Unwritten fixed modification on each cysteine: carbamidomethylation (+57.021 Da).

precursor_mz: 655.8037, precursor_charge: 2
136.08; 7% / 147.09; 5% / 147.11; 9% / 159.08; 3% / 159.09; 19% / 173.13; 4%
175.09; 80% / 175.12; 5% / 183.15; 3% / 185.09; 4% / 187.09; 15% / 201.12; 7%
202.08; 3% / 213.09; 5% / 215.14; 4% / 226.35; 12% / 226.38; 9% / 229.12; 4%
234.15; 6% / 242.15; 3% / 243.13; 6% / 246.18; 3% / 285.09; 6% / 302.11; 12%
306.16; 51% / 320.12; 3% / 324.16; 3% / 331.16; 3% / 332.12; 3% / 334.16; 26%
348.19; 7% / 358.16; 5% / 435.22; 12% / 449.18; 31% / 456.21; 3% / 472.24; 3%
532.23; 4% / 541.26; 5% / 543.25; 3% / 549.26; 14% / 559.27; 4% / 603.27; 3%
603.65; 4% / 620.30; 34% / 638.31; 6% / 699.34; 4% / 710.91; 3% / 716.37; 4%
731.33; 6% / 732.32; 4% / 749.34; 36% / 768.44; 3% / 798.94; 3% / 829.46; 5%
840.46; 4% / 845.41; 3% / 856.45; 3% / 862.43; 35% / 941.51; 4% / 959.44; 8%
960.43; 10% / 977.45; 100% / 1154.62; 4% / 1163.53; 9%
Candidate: FWDLEANSNSK - 0.99
Chemical formula: C58H83N15O20
Precursor error: -0.8 ppm
Matched intensity: 66%
Cleavages seen: 10 of 10
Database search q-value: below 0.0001
From protein: Isoform 5 of Synaptotagmin-like protein 2 (SYTL2, Q9HCH5-7)
Protein positions: 21-31
Order taken from the database: none
Fragment annotation:
y1+ 147.11
imm W 159.09
int DL-CO 201.12
int NS 202.08
int LE-CO 215.14
int DL 229.12
y2+ 234.15
int LE 243.13
int WD 302.11
a2+ 306.16
y3-NH3+ 331.16
b2+ 334.16
y3+ 348.19
int DLE 358.16
y4+ 435.22
b3+ 449.18
y5-NH3+ 532.23
y5+ 549.26
y6-NH3+ 603.27
y6+ 620.30
y7-H2O+ 731.33
y7-NH3+ 732.32
y7+ 749.34
y8-NH3+ 845.41
y8+ 862.43
y9-H2O+ 959.44
y9-NH3+ 960.43
y9+ 977.45
y10+ 1163.53

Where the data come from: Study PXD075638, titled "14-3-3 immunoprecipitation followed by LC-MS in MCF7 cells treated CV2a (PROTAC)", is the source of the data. Taxonomy: Homo sapiens. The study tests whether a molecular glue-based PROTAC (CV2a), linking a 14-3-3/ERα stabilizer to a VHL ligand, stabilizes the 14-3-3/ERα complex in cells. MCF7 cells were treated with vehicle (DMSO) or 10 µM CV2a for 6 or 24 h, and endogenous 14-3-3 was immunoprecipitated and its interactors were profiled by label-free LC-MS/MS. Sample conditions: strain: MCF7; material: cells; extract: pan-14-3-3 immunoprecipitation. Digested with trypsin. Instrument = Orbitrap Exploris 480; fragmentation = HCD.